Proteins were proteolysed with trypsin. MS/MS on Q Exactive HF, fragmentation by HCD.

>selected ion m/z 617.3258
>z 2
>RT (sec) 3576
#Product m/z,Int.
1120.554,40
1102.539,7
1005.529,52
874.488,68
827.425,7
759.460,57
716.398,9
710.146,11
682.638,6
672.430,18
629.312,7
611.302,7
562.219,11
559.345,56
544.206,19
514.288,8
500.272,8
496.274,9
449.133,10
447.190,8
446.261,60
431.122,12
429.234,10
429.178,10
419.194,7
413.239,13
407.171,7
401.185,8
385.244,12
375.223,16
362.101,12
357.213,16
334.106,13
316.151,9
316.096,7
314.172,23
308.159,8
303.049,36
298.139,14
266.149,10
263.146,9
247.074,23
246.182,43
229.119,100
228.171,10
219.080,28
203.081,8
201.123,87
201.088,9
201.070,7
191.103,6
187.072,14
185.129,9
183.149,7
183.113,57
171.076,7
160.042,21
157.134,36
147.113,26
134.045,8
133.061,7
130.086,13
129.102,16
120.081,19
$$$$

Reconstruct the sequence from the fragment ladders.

The precursor at m/z 617.3258 with charge 2+ has a neutral mass of 1232.637 Da.

y ladder, read from the C-terminal end, beginning with water plus a proton (19.018):
y1 147.113: +128.095 = K
y2 246.182: +99.069 = V
y3 375.223: +129.041 = E
y4 446.261: +71.038 = A
y5 559.345: +113.084 = L/I
y6 672.430: +113.085 = L/I
y7 759.460: +87.030 = S
y8 874.488: +115.028 = D
y9 1005.529: +131.041 = M
y10 1120.554: +115.025 = D
Difference between MH+ and the last y ion: 113.09 = L/I

b series from the N-terminal end, starting value H+ (1.007):
b2 229.119: +228.112 = a gap that may be D + L/I, or E + V, or M + P (this step gives no order)
b? 562.219: +333.100 = a gap that may be M(+15.99) + W (this step gives no order)

Answer: the peptide is LDMDSIIAEVK, with calculated mass 1232.632 Da. The mass differences alone cannot distinguish L from I.

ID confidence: firm
Ions assigned: y(1)-H2O = 129.102; y(1)-NH3 = 130.086; y(1) = 147.113; internal IA-CO = 157.134; internal IA = 185.129; internal AE = 201.088; a(2) = 201.123; internal DM-CO = 219.080; y(2)-H2O = 228.171; b(2) = 229.119; y(2) = 246.182; internal DM = 247.074; internal DSI-H2O = 298.139; internal IAE = 314.172; internal MDS-H2O = 316.096; internal DSI = 316.151; internal MDS = 334.106; y(3)-H2O = 357.213; internal DMD = 362.101; y(3) = 375.223; internal SIIA = 385.244; internal IAEV = 413.239; y(4)-NH3 = 429.234; y(4) = 446.261; internal MDSI = 447.190; internal DMDS = 449.133; b(5)-H2O = 544.206; y(5) = 559.345; b(5) = 562.219; y(6) = 672.430; y(7) = 759.460; y(8) = 874.488; y(9) = 1005.529; y(10)-H2O = 1102.539; y(10) = 1120.554